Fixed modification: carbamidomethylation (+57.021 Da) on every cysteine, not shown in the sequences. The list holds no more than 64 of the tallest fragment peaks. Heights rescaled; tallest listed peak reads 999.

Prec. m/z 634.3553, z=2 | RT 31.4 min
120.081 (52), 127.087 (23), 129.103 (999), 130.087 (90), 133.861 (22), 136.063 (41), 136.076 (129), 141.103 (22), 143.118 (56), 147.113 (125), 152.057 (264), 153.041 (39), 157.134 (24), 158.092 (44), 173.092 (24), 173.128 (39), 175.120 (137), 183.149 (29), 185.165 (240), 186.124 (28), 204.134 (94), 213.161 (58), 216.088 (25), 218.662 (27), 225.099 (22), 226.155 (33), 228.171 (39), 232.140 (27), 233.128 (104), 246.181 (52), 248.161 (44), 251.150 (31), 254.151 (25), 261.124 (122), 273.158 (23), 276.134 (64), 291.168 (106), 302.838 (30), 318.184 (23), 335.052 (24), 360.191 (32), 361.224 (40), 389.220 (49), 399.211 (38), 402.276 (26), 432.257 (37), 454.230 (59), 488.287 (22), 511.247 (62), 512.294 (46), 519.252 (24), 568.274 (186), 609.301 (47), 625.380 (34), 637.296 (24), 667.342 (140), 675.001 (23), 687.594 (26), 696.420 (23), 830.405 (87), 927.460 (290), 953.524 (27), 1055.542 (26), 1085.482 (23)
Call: LVKPYVGGYSGK
Assignment confidence: 0.99
Modifications: none
Theoretical neutral mass: 1266.6972 Da
Precursor error: -0.9 ppm
Backbone bonds with an ion: 10 of 11
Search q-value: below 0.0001
Organism: Proteus mirabilis
Observed mass: 1266.696 Da
Residues whose order the peaks leave open: L1-V2
Annotation:
120.081 52 none
127.087 23 none
129.103 999 y1-H2O
130.087 90 y1-NH3
133.861 22 none
136.063 41 none
136.076 129 imm. Y
141.103 22 none
143.118 56 none
147.113 125 y1
152.057 264 none
153.041 39 none
157.134 24 none
158.092 44 none
173.092 24 none
173.128 39 none
175.120 137 none
183.149 29 none
185.165 240 a2
186.124 28 y2-H2O
204.134 94 y2
213.161 58 b2
216.088 25 none
218.662 27 none
225.099 22 none
226.155 33 none
228.171 39 none
232.140 27 none
233.128 104 none
246.181 52 none
248.161 44 none
251.150 31 none
254.151 25 none
261.124 122 none
273.158 23 y3-H2O
276.134 64 none
291.168 106 y3
302.838 30 none
318.184 23 none
335.052 24 none
360.191 32 internal PYV
361.224 40 none
389.220 49 internal KPY
399.211 38 none
402.276 26 none
432.257 37 none
454.230 59 y4
488.287 22 internal VKPY
511.247 62 y5
512.294 46 none
519.252 24 none
568.274 186 y6
609.301 47 none
625.380 34 none
637.296 24 internal PYVGGY
667.342 140 y7
675.001 23 none
687.594 26 none
696.420 23 none
830.405 87 y8
927.460 290 y9
953.524 27 none
1055.542 26 none
1085.482 23 none

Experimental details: Species listed for the study: Candida albicans and Proteus mirabilis HI4320. Sample conditions: strain: HI4320; medium: KBM cell culture medium; treatment: none (unconditioned medium); time: 5 h. Proteolytic enzyme: trypsin. MS used: Q Exactive HF.